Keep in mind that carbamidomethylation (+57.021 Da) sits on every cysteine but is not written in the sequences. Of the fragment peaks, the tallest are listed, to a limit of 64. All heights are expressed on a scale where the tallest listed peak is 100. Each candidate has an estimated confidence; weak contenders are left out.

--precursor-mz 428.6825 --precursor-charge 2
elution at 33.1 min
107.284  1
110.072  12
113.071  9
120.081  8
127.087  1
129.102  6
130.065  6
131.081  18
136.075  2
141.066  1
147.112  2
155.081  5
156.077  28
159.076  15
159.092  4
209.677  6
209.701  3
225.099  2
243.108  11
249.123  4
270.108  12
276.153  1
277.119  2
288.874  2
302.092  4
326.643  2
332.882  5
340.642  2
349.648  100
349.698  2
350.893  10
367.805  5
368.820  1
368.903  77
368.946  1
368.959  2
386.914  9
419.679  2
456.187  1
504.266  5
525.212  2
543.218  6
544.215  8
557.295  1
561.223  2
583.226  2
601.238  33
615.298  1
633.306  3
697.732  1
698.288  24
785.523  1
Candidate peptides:
#1 GTPGDWSH: almost certain
PTMs: none
Calculated monoisotopic mass: 855.3511 Da
Precursor error: -0.8 ppm
Backbone bonds with an ion: 5 of 7
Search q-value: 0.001
Order not shown by the fragments: G1-T2, D5-W6
Marked peaks: 156.077 is y1; 243.108 is y2; 544.215 is y4; 601.238 is y5; 698.288 is y6; 349.648 is y6++; 159.076 is b2; 225.099 is y2-H2O; 583.226 is y5-H2O; 340.642 is y6-H2O++; 141.066 is b2-H2O; 131.081 is a2; 419.679 is precursor-H2O++; 127.087 is internal PG-CO; 155.081 is internal PG; 270.108 is internal PGD; 456.187 is internal PGDW; 543.218 is internal PGDWS; 110.072 is Imm-H; 159.092 is Imm-W

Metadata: The sample was taken from Arabidopsis thaliana. The sample: strain: Columbia-0; genotype: wild type. The digesting enzyme was trypsin. Measured on Q Exactive HF (HCD).